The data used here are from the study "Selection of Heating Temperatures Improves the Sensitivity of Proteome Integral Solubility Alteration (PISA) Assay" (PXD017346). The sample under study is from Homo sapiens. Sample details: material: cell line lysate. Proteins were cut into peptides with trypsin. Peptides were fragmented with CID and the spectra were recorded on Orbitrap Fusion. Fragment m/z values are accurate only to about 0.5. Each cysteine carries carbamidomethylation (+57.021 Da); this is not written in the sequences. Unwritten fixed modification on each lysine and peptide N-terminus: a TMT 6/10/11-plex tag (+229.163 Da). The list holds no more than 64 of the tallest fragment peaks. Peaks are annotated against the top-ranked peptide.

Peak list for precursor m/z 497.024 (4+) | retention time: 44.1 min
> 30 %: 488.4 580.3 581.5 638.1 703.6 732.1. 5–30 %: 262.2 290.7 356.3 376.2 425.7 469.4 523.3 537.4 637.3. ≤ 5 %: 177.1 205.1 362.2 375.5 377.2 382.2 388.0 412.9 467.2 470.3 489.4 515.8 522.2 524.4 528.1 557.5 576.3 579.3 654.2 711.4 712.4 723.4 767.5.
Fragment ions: 376.2: y_1; 523.3: y_2; 262.2: y_2++; 580.3: y_3; 290.7: y_3++; 711.4: y_4; 356.3: y_4++; 412.9: y_5++; 515.8: b_7++; 638.1: b_9++; 703.6: b_10++; 732.1: b_11++; 377.2: y_1 M+1; 524.4: y_2 M+1; 712.4: y_4 M+1
Candidate: RFDDPGLMLMGFK
Assignment confidence: almost certain, 99%
Alternatives: none in contention
Modifications: only the fixed ones
Elemental formula: C85[13C]8H147N19[15N]2O22S2
Monoisotopic mass: 1984.0680 Da
Bonds covered: 6 of 12
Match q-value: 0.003
Species: Homo sapiens
Measured neutral mass: 1984.067 Da
Stretches of unproven order: R1-L7